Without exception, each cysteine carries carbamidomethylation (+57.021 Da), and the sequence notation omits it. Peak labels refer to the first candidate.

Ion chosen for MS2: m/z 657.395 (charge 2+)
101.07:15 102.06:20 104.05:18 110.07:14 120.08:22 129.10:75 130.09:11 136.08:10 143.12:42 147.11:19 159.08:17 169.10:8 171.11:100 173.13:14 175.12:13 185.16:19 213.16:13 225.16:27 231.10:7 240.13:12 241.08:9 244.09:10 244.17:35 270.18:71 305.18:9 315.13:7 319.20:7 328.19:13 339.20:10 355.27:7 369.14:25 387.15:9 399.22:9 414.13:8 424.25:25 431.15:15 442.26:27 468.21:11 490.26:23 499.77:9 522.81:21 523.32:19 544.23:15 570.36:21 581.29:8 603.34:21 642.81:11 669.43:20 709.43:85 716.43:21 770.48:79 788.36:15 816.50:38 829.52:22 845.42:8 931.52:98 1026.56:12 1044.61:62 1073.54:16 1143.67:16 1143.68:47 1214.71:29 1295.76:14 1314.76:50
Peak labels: 147.11 = y1 +K | 244.17 = y2 +P | 442.26 = y4 +PT | 570.36 = y5 +K | 669.43 = y6 +V | 816.50 = y7 +F | 931.52 = y8 +D | 1044.61 = y9 +L | 522.81 = y9(2+) | 1143.68 = y10 +V | 1214.71 = y11 +A | 171.11 = b2 +VA | 270.18 = b3 +V | 129.10 = y1-H2O | 130.09 = y1-NH3 | 328.19 = y3-NH3 | 424.25 = y4-H2O | 143.12 = a2 | 185.16 = internal-VL-CO | 213.16 = internal-VL | 399.22 = internal-AVLD | 490.26 = internal-DFVK | 120.08 = immonium F
Potential peptides:
1. VAVLDFVKPTPK - firm
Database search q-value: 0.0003
Measured neutral mass: 1312.775 Da

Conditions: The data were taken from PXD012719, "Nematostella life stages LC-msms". The sample material stems from Nematostella vectensis. Digest: trypsin. The measurements were made on Q Exactive. Fragments with a clear isotope pattern were recalculated as singly charged ions.